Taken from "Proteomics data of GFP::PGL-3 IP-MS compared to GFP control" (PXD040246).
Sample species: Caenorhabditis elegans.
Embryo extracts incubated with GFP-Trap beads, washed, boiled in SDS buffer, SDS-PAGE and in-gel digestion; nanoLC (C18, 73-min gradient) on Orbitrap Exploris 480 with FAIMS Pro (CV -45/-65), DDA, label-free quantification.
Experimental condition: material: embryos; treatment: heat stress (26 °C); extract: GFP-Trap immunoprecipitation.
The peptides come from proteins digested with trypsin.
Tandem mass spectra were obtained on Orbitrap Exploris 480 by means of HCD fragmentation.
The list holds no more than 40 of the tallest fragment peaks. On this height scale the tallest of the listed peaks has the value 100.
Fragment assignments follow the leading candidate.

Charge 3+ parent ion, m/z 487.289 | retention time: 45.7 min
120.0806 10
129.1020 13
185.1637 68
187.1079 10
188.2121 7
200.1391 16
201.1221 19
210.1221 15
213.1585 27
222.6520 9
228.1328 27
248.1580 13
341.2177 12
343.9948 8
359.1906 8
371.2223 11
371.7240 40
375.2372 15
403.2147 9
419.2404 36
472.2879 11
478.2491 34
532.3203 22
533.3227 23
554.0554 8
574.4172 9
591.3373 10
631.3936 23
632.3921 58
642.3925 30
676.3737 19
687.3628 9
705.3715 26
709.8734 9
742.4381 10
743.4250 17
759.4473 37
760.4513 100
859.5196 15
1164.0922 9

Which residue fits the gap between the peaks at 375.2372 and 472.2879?
gap=97.0507; residue=proline (P); residue mass=97.0528

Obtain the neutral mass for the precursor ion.
Using (m/z − 1.00728) × 3, the mass is 1458.845 Da.

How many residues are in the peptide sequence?
The peptide is 13 residues long.

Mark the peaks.
120.0806 → imm. F
129.1020 → y1-H2O
228.1328 → b4-NH3²⁺
248.1580 → y2
341.2177 → internal LNL
359.1906 → y3-H2O
375.2372 → b3
472.2879 → b4
478.2491 → y4
533.3227 → b10-H2O²⁺
591.3373 → y5
642.3925 → b6
687.3628 → y6-H2O
705.3715 → y6

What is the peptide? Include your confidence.
KVFPLGLNLTETK [0.99]